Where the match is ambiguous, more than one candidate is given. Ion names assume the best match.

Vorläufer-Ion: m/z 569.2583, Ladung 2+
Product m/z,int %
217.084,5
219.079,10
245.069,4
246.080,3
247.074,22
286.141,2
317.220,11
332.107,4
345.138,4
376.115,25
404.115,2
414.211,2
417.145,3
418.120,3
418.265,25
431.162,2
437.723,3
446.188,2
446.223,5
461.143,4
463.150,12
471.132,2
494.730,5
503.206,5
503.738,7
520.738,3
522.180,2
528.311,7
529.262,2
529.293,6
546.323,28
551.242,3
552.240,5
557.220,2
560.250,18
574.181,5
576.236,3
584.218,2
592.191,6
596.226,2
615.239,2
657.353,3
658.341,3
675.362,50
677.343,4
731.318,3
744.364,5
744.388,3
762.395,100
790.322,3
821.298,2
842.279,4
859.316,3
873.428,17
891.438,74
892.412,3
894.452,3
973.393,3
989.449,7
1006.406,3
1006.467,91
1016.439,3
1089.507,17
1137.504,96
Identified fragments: 317.22 is y3 | 418.27 is y4 | 546.32 is y5 | 675.36 is y6 | 762.40 is y7 | 891.44 is y8 | 446.22 is y8++ | 1006.47 is y9 | 503.74 is y9++ | 247.07 is b2 | 376.12 is b3 | 463.15 is b4 | 592.19 is b5 | 821.30 is b7 | 528.31 is y5-H2O | 529.29 is y5-NH3 | 657.35 is y6-H2O | 658.34 is y6-NH3 | 744.39 is y7-H2O | 873.43 is y8-H2O | 989.45 is y9-NH3 | 494.73 is y9-H2O++ | 574.18 is b5-H2O | 973.39 is b9-H2O | 219.08 is a2 | 560.25 is parent-H2O++ | 1137.50 is parent | 332.11 is int DES | 345.14 is int SEQ | 446.19 is int SEQT
Proposed sequence: MDESEQTGLK - very strong
Monoisotopic mass: 1136.5020 Da
Precursor error: +0.1 ppm
Explained intensity: 85%
Protein match: Protein HBT1 (HBT1, Q07653)
Protein positions: 384-393
Measured neutral mass: 1136.502 Da
Order not shown by the fragments: G8-K10

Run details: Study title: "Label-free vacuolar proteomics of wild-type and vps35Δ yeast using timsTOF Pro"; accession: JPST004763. The sample originates from Saccharomyces cerevisiae. Experimental condition: strain: BY4741; material: isolated vacuoles; genotype: vps35 deletion; time: stationary phase. The peptides come from proteins digested with trypsin. MS used: timsTOF Pro.